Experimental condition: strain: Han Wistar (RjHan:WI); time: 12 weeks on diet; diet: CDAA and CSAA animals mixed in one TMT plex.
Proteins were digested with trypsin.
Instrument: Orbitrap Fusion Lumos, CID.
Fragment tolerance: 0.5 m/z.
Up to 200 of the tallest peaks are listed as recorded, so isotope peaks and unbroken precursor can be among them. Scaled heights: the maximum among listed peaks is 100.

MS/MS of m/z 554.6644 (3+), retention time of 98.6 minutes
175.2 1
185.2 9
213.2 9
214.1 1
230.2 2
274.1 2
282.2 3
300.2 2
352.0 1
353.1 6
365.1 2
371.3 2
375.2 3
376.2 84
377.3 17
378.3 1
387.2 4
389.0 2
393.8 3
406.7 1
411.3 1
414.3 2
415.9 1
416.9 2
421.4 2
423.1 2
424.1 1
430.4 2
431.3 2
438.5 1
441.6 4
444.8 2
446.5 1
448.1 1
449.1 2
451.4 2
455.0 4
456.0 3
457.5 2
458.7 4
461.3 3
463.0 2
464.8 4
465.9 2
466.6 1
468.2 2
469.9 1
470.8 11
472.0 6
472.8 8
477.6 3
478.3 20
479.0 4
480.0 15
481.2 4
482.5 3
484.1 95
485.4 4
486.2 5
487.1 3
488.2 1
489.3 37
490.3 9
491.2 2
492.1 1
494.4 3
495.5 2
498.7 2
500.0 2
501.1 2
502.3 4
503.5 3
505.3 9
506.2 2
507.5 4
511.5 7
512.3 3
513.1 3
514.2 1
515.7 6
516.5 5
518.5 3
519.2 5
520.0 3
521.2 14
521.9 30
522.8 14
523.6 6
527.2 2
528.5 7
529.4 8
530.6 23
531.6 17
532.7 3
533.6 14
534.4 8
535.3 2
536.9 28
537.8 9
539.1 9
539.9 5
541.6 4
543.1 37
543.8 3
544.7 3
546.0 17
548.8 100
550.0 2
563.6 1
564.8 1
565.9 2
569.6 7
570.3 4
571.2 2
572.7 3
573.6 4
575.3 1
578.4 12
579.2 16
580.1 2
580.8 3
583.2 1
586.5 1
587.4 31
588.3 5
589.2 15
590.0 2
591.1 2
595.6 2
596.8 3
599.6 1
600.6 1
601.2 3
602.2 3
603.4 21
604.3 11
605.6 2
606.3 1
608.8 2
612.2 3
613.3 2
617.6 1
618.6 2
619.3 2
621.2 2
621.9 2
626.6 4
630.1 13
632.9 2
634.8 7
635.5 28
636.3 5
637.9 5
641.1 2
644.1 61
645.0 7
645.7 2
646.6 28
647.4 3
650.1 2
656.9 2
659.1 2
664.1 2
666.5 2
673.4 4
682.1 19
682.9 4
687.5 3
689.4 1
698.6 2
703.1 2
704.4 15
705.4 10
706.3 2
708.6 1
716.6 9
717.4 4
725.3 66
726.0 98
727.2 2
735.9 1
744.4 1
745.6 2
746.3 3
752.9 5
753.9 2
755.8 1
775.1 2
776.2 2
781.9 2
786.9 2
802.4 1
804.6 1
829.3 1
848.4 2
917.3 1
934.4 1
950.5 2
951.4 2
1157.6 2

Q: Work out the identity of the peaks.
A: 548.8 -> precursor-H2O³⁺, 484.1 -> y9³⁺, 376.2 -> y1, 725.3 -> y9²⁺, 644.1 -> b10²⁺, 489.3 -> y2, 587.4 -> b9²⁺, 646.6 -> y7²⁺, 530.6 -> b8²⁺, 603.4 -> y3, 682.1 -> y8²⁺, 377.3 -> y1 M+1, 480.0 -> b7²⁺, 704.4 -> y4, 589.2 -> y6²⁺, 578.4 -> b9-H2O²⁺, 470.8 -> b7-H2O²⁺, 604.3 -> y3 M+1, 490.3 -> y2 M+1, 716.6 -> y9-H2O²⁺, 213.2 -> b2, 185.2 -> a2, 486.2 -> b5, 601.2 -> b6, 371.3 -> b4

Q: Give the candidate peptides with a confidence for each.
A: VLSADDK(+229.16)TNIK(+229.16)
Confidence in the match: 99%

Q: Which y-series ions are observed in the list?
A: y1, y2, y3, y4, y6, y7, y8 and y9.

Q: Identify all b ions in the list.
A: b2, b4, b5, b6, b7, b8, b9 and b10.

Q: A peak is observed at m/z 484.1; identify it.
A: The ion observed at m/z 484.1 is y9³⁺. It represents the last 9 residues (SADDKTNIK), charge 3+.

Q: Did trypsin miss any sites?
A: It contains 1, located after K7.